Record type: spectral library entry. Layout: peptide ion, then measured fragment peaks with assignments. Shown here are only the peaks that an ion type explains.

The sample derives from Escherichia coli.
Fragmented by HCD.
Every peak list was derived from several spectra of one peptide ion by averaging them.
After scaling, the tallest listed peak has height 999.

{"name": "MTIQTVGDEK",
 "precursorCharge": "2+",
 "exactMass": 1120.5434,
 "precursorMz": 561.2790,
 "peak_mz": [84.045, 84.081, 86.097, 101.071, 102.055, 104.053, 129.102, 130.086, 147.113, 187.144, 197.128, 201.124, 205.100, 212.103, 215.085, 215.139, 230.114, 233.095, 242.150, 258.145, 276.155, 328.169, 373.172, 379.687, 391.182, 448.203, 547.272, 648.320, 758.368, 759.352, 776.378, 889.462, 990.510],
 "h": [59, 92, 999, 81, 45, 335, 166, 49, 104, 164, 39, 28, 294, 24, 242, 76, 26, 297, 100, 126, 183, 118, 26, 36, 37, 196, 134, 349, 85, 219, 226, 240, 130],
 "label": ["E-H2O immonium", "K-NH3 immonium", "L/I immonium", "Q immonium", "E immonium", "M immonium", "y1-H2O", "y1-NH3", "y1", "internal TI-CO", "internal TI-H2O", "internal TV", "a2", "internal QT-H2O", "b2-H2O", "internal TI", "internal QT", "b2", "internal IQ", "y2-H2O", "y2", "b3-H2O", "y3-H2O", "y7-H2O^2+", "y3", "y4", "y5", "y6", "y7-H2O", "y7-NH3", "y7", "y8", "y9"]}
Estimated probability: 99%

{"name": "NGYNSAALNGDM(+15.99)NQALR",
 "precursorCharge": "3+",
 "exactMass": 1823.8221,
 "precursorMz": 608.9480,
 "peak_mz": [136.076, 144.077, 172.072, 175.119, 270.194, 273.116, 288.204, 318.108, 335.137, 359.241, 487.301, 584.322, 601.344, 684.383, 856.426, 920.426, 970.478, 1034.480, 1035.470],
 "h": [809, 154, 524, 999, 338, 102, 344, 84, 432, 569, 129, 117, 455, 183, 199, 368, 167, 151, 110],
 "label": ["Y immonium", "a2", "b2", "y1", "y2-H2O", "internal NSA", "y2", "b3-NH3", "b3", "y3", "y4", "y5-NH3", "y5", "y6-CH4SO", "y8-CH4SO", "y8", "y9-CH4SO", "y9", "y9 M+1"]}
Estimated probability: 99%